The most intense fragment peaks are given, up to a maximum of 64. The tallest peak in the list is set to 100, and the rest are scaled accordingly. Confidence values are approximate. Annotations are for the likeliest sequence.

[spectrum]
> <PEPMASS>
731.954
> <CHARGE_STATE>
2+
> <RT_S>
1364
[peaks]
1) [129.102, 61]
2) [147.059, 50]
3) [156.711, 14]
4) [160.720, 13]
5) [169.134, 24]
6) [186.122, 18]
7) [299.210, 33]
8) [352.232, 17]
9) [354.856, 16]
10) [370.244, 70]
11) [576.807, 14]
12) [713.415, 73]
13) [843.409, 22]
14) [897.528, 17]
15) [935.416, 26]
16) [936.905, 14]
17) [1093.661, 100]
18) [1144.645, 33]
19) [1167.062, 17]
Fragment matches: y7 = 713.42; y9 = 897.53; y11 = 1093.66; b3 = 299.21; b4 = 370.24; y1-H2O = 129.10; b4-H2O = 352.23; internal-GK = 186.12
Assignment: IGKAPVAIPAGVEIK
How sure: fairly high, 90%
Molecular formula: C68H119N17O18; Calculated mass: 1461.8919 Da; Explained intensity: 62%; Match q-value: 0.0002; Protein: Large ribosomal subunit protein uL6 (rplF, A0A4P9C8I4); Protein positions: 4-18; Organism: Eubacterium maltosivorans; Observed mass: 1461.893 Da; Residues whose order the peaks leave open: I1-K3, P5-V6, A7-I8, P9-K15

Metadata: The biological material was derived from Eubacterium maltosivorans. Recorded for this sample: material: cells; medium: basal medium with 2.5 g/L peptone and 2.5 g/L yeast extract; time: late exponential phase. The digest was prepared with trypsin. The measurements used Orbitrap Exploris 480 as the mass spectrometer and HCD for fragmentation.